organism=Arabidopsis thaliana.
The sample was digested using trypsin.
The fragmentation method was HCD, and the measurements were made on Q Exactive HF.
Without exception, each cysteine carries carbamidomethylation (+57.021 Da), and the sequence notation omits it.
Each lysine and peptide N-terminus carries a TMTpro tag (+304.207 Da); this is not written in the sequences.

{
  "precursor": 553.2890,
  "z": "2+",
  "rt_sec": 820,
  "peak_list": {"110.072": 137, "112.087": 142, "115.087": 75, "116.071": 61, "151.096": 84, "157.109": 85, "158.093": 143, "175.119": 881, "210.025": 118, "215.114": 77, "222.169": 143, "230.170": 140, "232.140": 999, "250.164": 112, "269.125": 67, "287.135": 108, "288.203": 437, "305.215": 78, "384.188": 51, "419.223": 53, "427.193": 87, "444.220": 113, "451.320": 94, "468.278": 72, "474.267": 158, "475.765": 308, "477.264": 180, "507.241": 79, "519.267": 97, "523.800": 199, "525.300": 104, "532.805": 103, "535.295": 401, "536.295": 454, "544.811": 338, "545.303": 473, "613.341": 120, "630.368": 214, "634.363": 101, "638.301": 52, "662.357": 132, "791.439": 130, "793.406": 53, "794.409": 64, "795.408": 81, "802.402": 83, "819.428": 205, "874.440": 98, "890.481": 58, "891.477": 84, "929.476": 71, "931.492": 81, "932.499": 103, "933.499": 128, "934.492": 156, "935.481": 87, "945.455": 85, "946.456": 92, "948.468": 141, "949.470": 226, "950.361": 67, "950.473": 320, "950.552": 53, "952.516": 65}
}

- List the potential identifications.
  YGHPDGR, 95%

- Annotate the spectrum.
  110.07	H immonium
112.09	R-NH3 immonium
157.11	y1-H2O
158.09	y1-NH3
175.12	y1
215.11	y2-NH3
232.14	y2
305.22	tag ion
427.19	y4-NH3
444.22	y4
468.28	b1
525.30	b2
634.36	a3
638.30	y6
662.36	b3
874.44	b5

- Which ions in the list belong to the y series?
  y1, y2, y4 and y6.

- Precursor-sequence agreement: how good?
  Theory gives m/z 553.2891; the error is then -0.2 ppm.